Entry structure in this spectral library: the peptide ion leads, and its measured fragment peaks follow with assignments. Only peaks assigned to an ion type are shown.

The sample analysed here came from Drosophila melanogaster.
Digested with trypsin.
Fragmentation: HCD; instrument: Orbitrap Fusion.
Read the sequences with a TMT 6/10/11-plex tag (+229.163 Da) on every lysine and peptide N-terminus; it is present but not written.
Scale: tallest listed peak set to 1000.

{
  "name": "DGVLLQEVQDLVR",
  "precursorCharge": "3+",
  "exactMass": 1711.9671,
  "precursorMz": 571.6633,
  "peaks": {"1099.608": [21, "y9+"], "986.526": [168, "y8+"], "984.556": [67, "b7+"], "969.499": [117, "y8-NH3+"], "968.516": [27, "y8-H2O+"], "858.468": [291, "y7+"], "855.514": [89, "b6+"], "840.456": [43, "y7-H2O+"], "729.425": [252, "y6+"], "727.455": [273, "b5+"], "699.459": [44, "a5+"], "630.357": [282, "y5+"], "614.371": [1000, "b4+"], "613.330": [76, "y5-NH3+"], "612.346": [32, "y5-H2O+"], "586.376": [100, "a4+"], "501.287": [697, "b3+"], "484.761": [38, "y8-H2O++"], "473.292": [179, "a3+"], "456.245": [20, "int(VQDL)"], "402.218": [117, "b2+"], "387.271": [188, "y3+"], "357.177": [39, "int(QEV)"], "345.197": [31, "b1+"], "343.161": [35, "int(VQD)"], "339.166": [32, "int(QEV-H2O)"], "306.677": [24, "y5-H2O++"], "274.187": [44, "y2+"], "258.108": [50, "int(QE)"], "257.161": [32, "y2-NH3+"], "244.092": [37, "int(QD)"], "242.150": [49, "int(LQ)"], "240.098": [26, "int(QE-H2O)"], "230.170": [64, "whole tag"], "229.118": [25, "int(EV)"], "201.123": [32, "int(EV-CO)"], "175.119": [146, "y1+"]}
}
Confidence: very high

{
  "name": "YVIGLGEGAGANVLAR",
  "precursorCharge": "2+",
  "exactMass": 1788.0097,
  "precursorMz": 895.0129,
  "peaks": {"1397.791": [238, "y15+ isotope"], "1396.788": [173, "y15+"], "1332.716": [56, "b12+ isotope"], "1331.714": [53, "b12+"], "1298.723": [347, "y14+ isotope"], "1297.720": [292, "y14+"], "1218.674": [34, "b11+ isotope"], "1217.672": [31, "b11+"], "1185.639": [440, "y13+ isotope"], "1184.636": [438, "y13+"], "1146.635": [43, "b10+"], "1127.615": [104, "y12+"], "1089.612": [60, "b9+"], "1018.576": [71, "b8+"], "1014.531": [289, "y11+"], "961.555": [111, "b7+"], "957.510": [51, "y10+"], "939.490": [33, "y10-H2O+"], "832.512": [97, "b6+"], "828.468": [332, "y9+"], "775.490": [213, "b5+"], "771.446": [38, "y8+"], "747.496": [76, "a5+"], "700.409": [67, "y7+"], "662.406": [345, "b4+"], "605.385": [353, "b3+"], "577.390": [73, "a3+"], "572.350": [31, "y5+"], "555.324": [67, "y5-NH3+"], "492.301": [861, "b2+"], "464.306": [252, "a2+"], "458.308": [49, "y4+"], "393.233": [1000, "b1+"], "365.238": [385, "a1+"], "359.239": [55, "y3+"], "342.213": [51, "y3-NH3+"], "342.177": [31, "int(GANV)"], "246.156": [53, "y2+"], "244.092": [47, "int(GEG)"], "243.108": [33, "int(GAN)"], "230.170": [865, "whole tag"], "229.129": [59, "y2-NH3+"], "186.087": [30, "int(AN)"], "175.119": [309, "y1+"], "158.092": [44, "y1-NH3+"]}
}
Confidence: very high

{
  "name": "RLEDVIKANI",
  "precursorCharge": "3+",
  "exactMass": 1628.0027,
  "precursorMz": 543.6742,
  "peaks": {"955.575": [78, "b6+"], "927.581": [42, "a6+"], "886.590": [180, "y6+"], "842.492": [114, "b5+"], "825.465": [142, "b5-NH3+"], "787.522": [115, "y5+"], "749.955": [91, "b9++ isotope"], "749.460": [65, "b9++"], "743.423": [224, "b4+"], "726.397": [242, "b4-NH3+"], "692.439": [69, "b8++"], "683.925": [47, "b8-NH3++"], "674.438": [241, "y4+"], "656.920": [163, "b7++"], "648.407": [143, "b7-NH3++"], "611.367": [45, "b3-NH3+"], "610.386": [74, "b3-H2O+"], "570.416": [42, "int(VIK)"], "537.999": [77, "precursor-NH3+++"], "482.328": [62, "b2-NH3+"], "478.291": [73, "b6++"], "421.749": [104, "b5++"], "372.215": [1000, "b4++"], "314.702": [129, "b3++"], "246.144": [41, "y2+"], "230.170": [324, "whole tag"], "229.118": [55, "y2-NH3+"], "193.639": [42, "b1++"], "186.087": [57, "int(AN)"]}
}
Confidence: very high